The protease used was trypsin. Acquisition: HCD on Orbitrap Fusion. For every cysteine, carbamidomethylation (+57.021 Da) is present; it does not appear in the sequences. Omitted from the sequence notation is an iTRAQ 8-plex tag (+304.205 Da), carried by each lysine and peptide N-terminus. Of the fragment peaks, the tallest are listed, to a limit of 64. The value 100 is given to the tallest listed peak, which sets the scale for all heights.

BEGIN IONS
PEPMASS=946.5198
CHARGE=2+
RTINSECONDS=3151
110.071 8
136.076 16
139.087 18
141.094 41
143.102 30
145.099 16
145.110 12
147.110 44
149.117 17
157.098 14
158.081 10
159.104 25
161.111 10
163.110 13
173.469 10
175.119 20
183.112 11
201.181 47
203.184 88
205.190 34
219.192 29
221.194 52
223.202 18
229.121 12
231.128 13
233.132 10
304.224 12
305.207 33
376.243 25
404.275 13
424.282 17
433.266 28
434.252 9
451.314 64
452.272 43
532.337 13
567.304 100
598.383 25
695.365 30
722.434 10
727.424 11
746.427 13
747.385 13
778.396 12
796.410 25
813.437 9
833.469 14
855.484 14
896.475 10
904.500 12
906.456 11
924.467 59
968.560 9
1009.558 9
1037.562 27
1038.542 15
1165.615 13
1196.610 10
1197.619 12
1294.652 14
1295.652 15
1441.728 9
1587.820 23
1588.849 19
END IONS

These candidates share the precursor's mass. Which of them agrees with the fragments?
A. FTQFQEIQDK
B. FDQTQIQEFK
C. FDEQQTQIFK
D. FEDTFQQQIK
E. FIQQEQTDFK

Chosen: B (FDQTQIQEFK). Match counts for b and y ions: 2 for A, 13 for B, 5 for C, 2 for D and 4 for E.

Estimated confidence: confident, 99%
Peak annotations: 567.30 is b2; 451.31 is y1; 924.47 is b5; 452.27 is b1; 695.37 is b3; 1037.56 is b6; 796.41 is b4; 598.38 is y2; 424.28 is a1; 1295.65 is b8 13C; 855.48 is y4; 1294.65 is b8; 1165.62 is b7; 778.40 is b4-H2O; 727.42 is y3; 906.46 is b5-H2O; 896.48 is a5; 1441.73 is b9; 1009.56 is a6; 968.56 is y5